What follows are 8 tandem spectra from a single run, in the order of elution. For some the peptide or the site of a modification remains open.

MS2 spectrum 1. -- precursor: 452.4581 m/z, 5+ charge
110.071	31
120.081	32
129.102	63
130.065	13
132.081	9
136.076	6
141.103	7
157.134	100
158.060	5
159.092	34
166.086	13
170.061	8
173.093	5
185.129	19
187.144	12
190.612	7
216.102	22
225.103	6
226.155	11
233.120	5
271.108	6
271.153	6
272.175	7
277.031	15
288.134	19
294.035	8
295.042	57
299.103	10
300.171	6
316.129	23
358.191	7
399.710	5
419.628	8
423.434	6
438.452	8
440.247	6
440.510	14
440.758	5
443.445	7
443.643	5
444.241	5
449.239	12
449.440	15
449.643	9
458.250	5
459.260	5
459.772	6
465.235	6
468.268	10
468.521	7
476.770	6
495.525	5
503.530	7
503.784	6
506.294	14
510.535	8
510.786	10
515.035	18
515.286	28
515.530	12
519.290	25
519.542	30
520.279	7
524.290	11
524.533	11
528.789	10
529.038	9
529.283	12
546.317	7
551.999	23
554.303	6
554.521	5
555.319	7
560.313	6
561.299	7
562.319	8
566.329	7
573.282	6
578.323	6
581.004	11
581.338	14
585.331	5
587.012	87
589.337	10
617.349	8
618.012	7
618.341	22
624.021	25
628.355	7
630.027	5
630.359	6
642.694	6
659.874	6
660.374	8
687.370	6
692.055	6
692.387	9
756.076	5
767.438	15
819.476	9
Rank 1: ALWEPKSKNASKVANKGKSKS 90%
Explained intensity: 26%; Taxon: Homo sapiens; Observed mass: 2257.254 Da
Peak identities: 157.134 (a2), 159.092 (imm. W), 185.129 (b2), 440.247 (y13 3+), 459.772 (y9 2+), 506.294 (y5), 554.303 (b10-H2O 2+), 587.012 (y17 3+), 630.027 (y18 3+), 630.359 (y18 3+ isotope), 659.874 (y13 2+), 660.374 (y13 2+ isotope), 692.055 (y19 3+), 692.387 (y19 3+ isotope), 767.438 (y15 2+), 819.476 (y8)

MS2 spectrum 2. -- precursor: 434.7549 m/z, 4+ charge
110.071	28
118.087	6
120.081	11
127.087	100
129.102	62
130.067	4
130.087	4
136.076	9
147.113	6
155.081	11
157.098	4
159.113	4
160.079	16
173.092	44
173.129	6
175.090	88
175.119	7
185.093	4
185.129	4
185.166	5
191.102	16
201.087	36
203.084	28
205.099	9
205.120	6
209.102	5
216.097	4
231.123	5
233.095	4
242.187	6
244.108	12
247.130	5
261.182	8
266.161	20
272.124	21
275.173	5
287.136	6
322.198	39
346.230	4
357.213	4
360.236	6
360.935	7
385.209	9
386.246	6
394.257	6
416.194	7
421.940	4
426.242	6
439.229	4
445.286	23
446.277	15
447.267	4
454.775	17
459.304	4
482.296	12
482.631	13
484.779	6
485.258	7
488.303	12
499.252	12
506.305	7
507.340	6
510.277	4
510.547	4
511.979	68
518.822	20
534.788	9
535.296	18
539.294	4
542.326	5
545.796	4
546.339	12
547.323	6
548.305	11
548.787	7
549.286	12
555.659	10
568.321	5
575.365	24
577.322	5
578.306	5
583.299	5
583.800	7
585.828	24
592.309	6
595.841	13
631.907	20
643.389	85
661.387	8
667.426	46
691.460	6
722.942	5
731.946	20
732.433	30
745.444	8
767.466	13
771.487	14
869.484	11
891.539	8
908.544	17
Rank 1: AMAEALIKHKPSVKGR 99%
Explained intensity: 55%; Taxon: Homo sapiens; Observed mass: 1734.990 Da
Peak identities: 110.071 (imm. H), 157.098 (internal PS-CO), 173.092 (internal AE-CO), 175.090 (a2), 175.119 (y1), 185.093 (internal PS), 185.129 (internal AL), 201.087 (internal AE), 203.084 (b2), 242.187 (internal IK), 266.161 (internal KH), 272.124 (internal AEA), 322.198 (y6 2+), 360.236 (y3), 385.209 (internal AEAL), 386.246 (y7 2+), 394.257 (internal KHK), 445.286 (y12 3+), 454.775 (y8 2+), 459.304 (y4), 488.303 (y13 3+), 507.340 (internal IKHK), 511.979 (y14 3+), 518.822 (y9 2+), 546.339 (y5), 555.659 (y15 3+), 575.365 (y10 2+), 595.841 (b11 2+), 631.907 (y11 2+), 643.389 (y6), 667.426 (y12 2+), 722.942 (y13-H2O 2+), 731.946 (y13 2+), 767.466 (y14 2+), 771.487 (y7), 908.544 (y8)

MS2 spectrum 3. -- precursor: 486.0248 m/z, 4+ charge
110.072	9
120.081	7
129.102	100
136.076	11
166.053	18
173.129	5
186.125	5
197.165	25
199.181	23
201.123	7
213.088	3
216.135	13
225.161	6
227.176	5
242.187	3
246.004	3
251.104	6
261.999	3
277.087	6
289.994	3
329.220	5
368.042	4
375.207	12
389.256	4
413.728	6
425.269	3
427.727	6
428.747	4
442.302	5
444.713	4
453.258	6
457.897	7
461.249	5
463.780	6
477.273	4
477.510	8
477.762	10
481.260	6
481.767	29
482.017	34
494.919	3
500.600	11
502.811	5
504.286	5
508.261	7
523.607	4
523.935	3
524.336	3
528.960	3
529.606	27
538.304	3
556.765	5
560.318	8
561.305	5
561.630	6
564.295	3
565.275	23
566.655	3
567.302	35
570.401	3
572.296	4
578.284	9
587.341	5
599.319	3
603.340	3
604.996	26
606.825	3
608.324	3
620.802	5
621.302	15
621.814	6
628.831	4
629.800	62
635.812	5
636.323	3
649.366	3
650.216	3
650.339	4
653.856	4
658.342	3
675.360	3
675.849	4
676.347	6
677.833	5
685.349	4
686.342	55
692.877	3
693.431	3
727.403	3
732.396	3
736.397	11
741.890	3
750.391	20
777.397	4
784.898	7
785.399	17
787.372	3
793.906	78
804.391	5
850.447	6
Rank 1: KIISKIENHEGVRRFD 90%
Explained intensity: 56%; Taxon: Homo sapiens; Observed mass: 1940.070 Da
Peak identities: 110.072 (imm. H), 120.081 (imm. F), 173.129 (internal IS-CO), 199.181 (internal II-CO), 201.123 (internal IS), 216.135 (internal SK), 225.161 (b2-NH3), 227.176 (internal II), 242.187 (b2), 329.220 (internal ISK), 375.207 (y6 2+), 442.302 (b4), 457.897 (y11 3+), 481.767 (precursor-NH3 4+), 482.017 (precursor-NH3 4+ isotope), 500.600 (y12 3+), 508.261 (y8 2+), 529.606 (y13 3+), 556.765 (y9-NH3 2+), 565.275 (y9 2+), 567.302 (y14 3+), 570.401 (b5), 604.996 (y15 3+), 629.800 (y10 2+), 675.360 (y5-NH3), 677.833 (y11-NH3 2+), 686.342 (y11 2+), 750.391 (y12 2+), 784.898 (y13-H2O 2+), 785.399 (y13-NH3 2+), 793.906 (y13 2+), 850.447 (y14 2+)

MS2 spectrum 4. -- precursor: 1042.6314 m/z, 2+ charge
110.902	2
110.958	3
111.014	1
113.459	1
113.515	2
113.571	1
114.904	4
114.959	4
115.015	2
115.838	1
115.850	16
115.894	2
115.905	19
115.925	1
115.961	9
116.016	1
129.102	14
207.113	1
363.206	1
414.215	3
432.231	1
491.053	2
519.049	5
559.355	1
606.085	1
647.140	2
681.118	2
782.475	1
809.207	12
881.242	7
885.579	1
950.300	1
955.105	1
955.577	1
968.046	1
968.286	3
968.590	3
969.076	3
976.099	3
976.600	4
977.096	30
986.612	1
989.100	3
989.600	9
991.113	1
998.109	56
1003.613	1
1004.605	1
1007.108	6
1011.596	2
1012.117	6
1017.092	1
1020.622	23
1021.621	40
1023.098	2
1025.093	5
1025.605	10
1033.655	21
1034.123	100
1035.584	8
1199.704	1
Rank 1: GKVKVGVNGFGRIGRLVTRA 60%
Observed mass: 2083.248 Da
Peak identities: 559.355 (y5), 782.475 (b8), 885.579 (y8), 989.100 (b19-H2O 2+), 989.600 (b19-NH3 2+), 998.109 (b19 2+), 1025.605 (b11-H2O), 1034.123 (precursor-NH3 2+), 1199.704 (b12)

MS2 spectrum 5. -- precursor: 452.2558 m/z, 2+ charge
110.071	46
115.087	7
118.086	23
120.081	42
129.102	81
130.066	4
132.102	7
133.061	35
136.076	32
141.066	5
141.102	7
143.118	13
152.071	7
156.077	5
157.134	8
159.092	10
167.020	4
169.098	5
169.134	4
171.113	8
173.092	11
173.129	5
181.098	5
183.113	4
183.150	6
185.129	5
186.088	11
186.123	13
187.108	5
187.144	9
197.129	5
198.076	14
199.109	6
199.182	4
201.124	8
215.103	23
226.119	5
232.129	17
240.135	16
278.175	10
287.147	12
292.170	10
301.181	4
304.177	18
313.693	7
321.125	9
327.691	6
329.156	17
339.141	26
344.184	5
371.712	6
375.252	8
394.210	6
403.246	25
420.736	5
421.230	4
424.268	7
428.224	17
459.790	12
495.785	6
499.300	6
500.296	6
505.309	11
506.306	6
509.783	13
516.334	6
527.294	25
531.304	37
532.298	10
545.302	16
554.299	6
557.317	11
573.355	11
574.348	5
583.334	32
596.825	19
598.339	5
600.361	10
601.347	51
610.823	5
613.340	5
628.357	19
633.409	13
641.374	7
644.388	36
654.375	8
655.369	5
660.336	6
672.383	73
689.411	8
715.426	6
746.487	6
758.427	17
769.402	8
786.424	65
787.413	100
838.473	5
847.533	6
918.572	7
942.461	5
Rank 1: FRVPTANV 99%
Explained intensity: 34%; Taxon: Homo sapiens; Observed mass: 902.497 Da
Peak identities: 118.086 (y1), 120.081 (imm. F), 215.103 (y2-NH3), 232.129 (y2), 287.147 (b2-NH3), 292.170 (b5-H2O 2+), 304.177 (b2), 327.691 (b6-H2O 2+), 375.252 (a3), 403.246 (b3), 500.296 (b4), 573.355 (a5), 583.334 (b5-H2O), 601.347 (b5), 644.388 (a6), 654.375 (b6-H2O), 672.383 (b6), 758.427 (a7), 769.402 (b7-NH3), 786.424 (b7)

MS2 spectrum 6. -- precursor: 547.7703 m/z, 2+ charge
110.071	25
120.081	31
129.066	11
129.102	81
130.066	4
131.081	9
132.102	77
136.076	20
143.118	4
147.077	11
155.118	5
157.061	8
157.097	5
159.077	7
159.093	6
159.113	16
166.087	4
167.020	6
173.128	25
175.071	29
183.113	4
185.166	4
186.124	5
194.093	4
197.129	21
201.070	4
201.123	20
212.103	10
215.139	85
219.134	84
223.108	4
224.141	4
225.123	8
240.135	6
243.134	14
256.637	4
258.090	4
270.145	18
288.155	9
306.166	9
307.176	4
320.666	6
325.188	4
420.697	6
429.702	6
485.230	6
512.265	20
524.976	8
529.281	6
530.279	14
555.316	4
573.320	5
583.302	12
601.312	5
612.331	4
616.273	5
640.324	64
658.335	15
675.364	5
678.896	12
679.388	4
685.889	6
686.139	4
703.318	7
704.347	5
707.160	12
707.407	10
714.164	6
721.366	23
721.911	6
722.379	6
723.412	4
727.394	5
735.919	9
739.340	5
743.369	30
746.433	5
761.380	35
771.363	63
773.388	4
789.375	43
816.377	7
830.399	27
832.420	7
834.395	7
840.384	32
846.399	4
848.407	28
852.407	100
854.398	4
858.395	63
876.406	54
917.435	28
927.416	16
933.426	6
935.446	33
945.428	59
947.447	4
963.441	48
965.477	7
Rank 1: EIMRAGMSSL 99%
Explained intensity: 61%; Observed mass: 1093.526 Da
Peak identities: 129.066 (internal AG), 132.102 (y1), 147.077 (internal SS-CO), 157.061 (internal SS-H2O), 175.071 (internal SS), 201.123 (y2-H2O), 215.139 (a2), 219.134 (y2), 225.123 (b2-H2O), 243.134 (b2), 288.155 (y3-H2O), 306.166 (y3), 320.666 (b6-H2O 2+), 429.702 (b8-H2O 2+), 512.265 (b4-H2O), 530.279 (b4), 573.320 (a5), 583.302 (b5-H2O), 601.312 (b5), 640.324 (b6-H2O), 658.335 (b6), 721.366 (y7), 761.380 (a7), 771.363 (b7-H2O), 789.375 (b7), 834.395 (y8-H2O), 848.407 (a8), 852.407 (y8), 858.395 (b8-H2O), 876.406 (b8), 935.446 (a9), 945.428 (b9-H2O), 963.441 (b9)

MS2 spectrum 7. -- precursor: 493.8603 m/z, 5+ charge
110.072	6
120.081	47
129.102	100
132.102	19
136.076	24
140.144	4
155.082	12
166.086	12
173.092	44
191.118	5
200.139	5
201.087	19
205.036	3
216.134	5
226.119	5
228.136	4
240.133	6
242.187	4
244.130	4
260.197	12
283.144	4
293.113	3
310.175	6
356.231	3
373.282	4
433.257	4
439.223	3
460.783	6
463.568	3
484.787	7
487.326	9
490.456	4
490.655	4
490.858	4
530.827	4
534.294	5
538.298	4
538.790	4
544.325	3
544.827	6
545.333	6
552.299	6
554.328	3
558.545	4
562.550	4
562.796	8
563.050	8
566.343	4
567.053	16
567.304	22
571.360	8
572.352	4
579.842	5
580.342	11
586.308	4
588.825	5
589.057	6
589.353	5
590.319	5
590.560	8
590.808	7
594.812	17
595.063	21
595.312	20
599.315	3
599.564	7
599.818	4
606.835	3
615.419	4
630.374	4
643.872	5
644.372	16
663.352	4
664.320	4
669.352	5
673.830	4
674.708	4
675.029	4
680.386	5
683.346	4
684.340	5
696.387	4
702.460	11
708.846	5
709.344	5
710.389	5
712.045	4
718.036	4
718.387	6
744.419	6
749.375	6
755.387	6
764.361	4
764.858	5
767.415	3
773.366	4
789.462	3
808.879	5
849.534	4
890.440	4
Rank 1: AEDKENYKKFYEAFSKNLKL 99%
Explained intensity: 31%; Taxon: Homo sapiens; Observed mass: 2464.265 Da
Peak identities: 120.081 (imm. F), 132.102 (y1), 136.076 (imm. Y), 173.092 (a2), 201.087 (b2), 242.187 (y2-H2O), 260.197 (y2), 356.231 (internal KNL), 373.282 (y3), 460.783 (y8 2+), 487.326 (y4), 490.456 (precursor-NH3 5+), 490.655 (precursor-NH3 5+ isotope), 490.858 (precursor-NH3 5+ 2nd isotope), 606.835 (y10 2+), 615.419 (y5), 702.460 (y6), 708.846 (b11 2+), 709.344 (b11 2+ isotope), 744.419 (y12 2+), 764.361 (b12-H2O 2+), 764.858 (b12-NH3 2+), 773.366 (b12 2+), 808.879 (b13 2+)

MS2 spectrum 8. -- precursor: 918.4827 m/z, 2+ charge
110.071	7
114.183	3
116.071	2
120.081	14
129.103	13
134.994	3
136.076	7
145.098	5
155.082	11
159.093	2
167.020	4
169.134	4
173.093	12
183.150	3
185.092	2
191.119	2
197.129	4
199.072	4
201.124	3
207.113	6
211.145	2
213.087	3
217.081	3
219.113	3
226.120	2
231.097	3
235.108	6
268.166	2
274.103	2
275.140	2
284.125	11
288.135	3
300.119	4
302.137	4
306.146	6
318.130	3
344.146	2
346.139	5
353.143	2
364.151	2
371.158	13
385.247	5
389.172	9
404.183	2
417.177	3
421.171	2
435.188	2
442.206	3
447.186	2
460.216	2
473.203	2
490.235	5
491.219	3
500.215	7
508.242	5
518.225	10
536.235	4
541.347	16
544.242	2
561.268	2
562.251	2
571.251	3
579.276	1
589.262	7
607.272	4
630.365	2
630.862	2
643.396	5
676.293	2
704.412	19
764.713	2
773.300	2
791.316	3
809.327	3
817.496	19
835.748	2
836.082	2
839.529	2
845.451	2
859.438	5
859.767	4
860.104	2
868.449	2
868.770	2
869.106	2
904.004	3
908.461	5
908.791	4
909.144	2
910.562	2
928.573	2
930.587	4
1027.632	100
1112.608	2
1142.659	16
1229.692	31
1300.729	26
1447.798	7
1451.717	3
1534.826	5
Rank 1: ATESFASDPILYRPVAV 99%
Explained intensity: 78%; Taxon: Homo sapiens; Observed mass: 1834.951 Da
Peak identities: 120.081 (imm. F), 136.076 (imm. Y), 145.098 (a2), 155.082 (b2-H2O), 169.134 (internal PV-CO), 173.093 (b2), 183.150 (internal PI-CO), 185.092 (internal DP-CO), 191.119 (internal FA-CO), 197.129 (internal PV), 199.072 (internal ES-H2O), 207.113 (internal SF-CO), 211.145 (internal PI), 213.087 (internal DP), 217.081 (internal ES), 219.113 (internal FA), 231.097 (internal TE), 235.108 (internal SF), 268.166 (internal PVA), 274.103 (internal ASD), 284.125 (b3-H2O), 288.135 (internal SFA-H2O), 300.119 (internal SDP), 302.137 (b3), 306.146 (internal SFA), 318.130 (internal TES), 346.139 (internal ESF-H2O), 364.151 (internal ESF), 371.158 (b4-H2O), 385.247 (y4), 389.172 (b4), 421.171 (internal FASD), 435.188 (internal ESFA), 508.242 (a5), 518.225 (b5-H2O), 536.235 (b5), 541.347 (y5), 579.276 (a6), 589.262 (b6-H2O), 607.272 (b6), 643.396 (internal PILYR), 676.293 (b7-H2O), 704.412 (y6), 791.316 (b8-H2O), 809.327 (b8), 817.496 (y7), 930.587 (y8), 1027.632 (y9), 1142.659 (y10), 1229.692 (y11), 1300.729 (y12), 1447.798 (y13), 1451.717 (b13), 1534.826 (y14)

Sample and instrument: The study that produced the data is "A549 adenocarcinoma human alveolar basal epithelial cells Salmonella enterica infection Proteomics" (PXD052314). Species in the dataset: Escherichia coli and Homo sapiens. Recorded for this sample: strain: A549; material: cells. No digest: the peptides were measured without adding a protease. The measurements used Orbitrap Exploris 480 as the mass spectrometer and HCD for fragmentation.